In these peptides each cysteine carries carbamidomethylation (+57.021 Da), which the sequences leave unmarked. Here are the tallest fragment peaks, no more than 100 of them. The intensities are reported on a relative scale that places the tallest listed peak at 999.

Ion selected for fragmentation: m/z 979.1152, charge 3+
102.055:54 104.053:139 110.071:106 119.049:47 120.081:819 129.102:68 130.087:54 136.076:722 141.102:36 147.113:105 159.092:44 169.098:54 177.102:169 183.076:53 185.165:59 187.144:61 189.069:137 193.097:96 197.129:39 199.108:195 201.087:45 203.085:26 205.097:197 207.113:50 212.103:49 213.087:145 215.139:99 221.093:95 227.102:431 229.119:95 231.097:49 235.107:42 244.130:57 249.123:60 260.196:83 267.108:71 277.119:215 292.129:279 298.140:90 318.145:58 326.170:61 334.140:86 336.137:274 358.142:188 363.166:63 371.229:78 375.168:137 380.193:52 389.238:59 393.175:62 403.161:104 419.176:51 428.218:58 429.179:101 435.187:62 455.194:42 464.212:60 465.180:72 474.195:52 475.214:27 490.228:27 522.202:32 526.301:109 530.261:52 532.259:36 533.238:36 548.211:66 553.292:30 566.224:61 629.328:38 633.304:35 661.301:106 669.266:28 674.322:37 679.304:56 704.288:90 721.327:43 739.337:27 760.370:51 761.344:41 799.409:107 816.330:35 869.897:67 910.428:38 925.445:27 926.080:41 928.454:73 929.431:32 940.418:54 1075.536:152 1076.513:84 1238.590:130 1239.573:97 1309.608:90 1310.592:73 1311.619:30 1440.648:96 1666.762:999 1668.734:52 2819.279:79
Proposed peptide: MGFETLVEAGYAPEMAYFECLHELK
Assignment confidence: 99%
Also possible: -
Formula: C133H195N29O40S3 | Precursor error: -1.4 ppm | Backbone bonds with an ion: 16 of 24 | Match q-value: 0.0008 | Precursor neutral mass: 2934.324 Da
Fragment ions:
147.113,y1
260.196,y2
389.238,y3
526.301,y4
799.409,y6
928.454,y7
1075.536,y8
1238.590,y9
1309.608,y10
1440.648,y11
1666.762,y13
189.069,b2
336.137,b3
465.180,b4
566.224,b5
679.304,b6
129.102,y1-H2O
130.087,y1-NH3
371.229,y3-H2O
910.428,y7-H2O
548.211,b5-H2O
661.301,b6-H2O
760.370,b7-H2O
141.102,internal AP-CO
169.098,internal AP
177.102,internal GF-CO
183.076,internal EA-H2O
187.144,internal TL-CO
193.097,internal GY-CO
197.129,internal TL-H2O
199.108,internal PE-CO
201.087,internal EA
203.085,internal MA
205.097,internal GF
207.113,internal YA-CO
213.087,internal ET-H2O
215.139,internal TL
221.093,internal GY
227.102,internal PE
229.119,internal VE
231.097,internal ET
235.107,internal YA
249.123,internal FE-CO
267.108,internal HE
277.119,internal FE
292.129,internal AGY
298.140,internal APE
334.140,internal GFE
358.142,internal PEM
363.166,internal AGYA
380.193,internal LHE
403.161,internal ECL
429.179,internal APEM
435.187,internal GFET
102.055,immonium E
104.053,immonium M
110.071,immonium H
120.081,immonium F
136.076,immonium Y

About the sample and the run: Proteolysis: trypsin. Which instrument? Q Exactive. The software merged each recognised isotope cluster into one peak at charge 1.